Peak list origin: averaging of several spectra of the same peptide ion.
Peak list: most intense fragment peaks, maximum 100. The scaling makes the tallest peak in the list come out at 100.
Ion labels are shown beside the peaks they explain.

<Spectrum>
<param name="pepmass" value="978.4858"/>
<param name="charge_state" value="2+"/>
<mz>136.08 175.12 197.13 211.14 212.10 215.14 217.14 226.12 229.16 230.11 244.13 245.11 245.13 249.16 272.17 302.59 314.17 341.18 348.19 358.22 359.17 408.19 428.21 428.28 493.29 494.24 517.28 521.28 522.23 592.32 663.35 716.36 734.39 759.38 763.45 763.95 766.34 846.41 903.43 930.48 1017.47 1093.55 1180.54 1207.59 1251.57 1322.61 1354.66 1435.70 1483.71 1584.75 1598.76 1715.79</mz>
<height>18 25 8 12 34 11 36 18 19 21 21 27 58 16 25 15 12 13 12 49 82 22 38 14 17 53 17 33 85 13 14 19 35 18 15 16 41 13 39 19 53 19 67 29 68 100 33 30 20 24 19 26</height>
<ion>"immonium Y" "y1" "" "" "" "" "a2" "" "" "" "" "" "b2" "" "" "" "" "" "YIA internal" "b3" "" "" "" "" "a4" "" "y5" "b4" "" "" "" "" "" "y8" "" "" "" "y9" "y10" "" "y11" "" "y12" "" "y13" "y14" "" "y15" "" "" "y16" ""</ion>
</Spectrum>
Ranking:
1. MIIYIAAYNGSGGQGGVER (very strong)
PTMs: none
Calculated mass: 1954.9571 Da
Share of listed intensity explained: 44%
Backbone bonds with an ion: 12 of 18

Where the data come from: The sample was taken from Escherichia coli. The peptide ions were fragmented by HCD.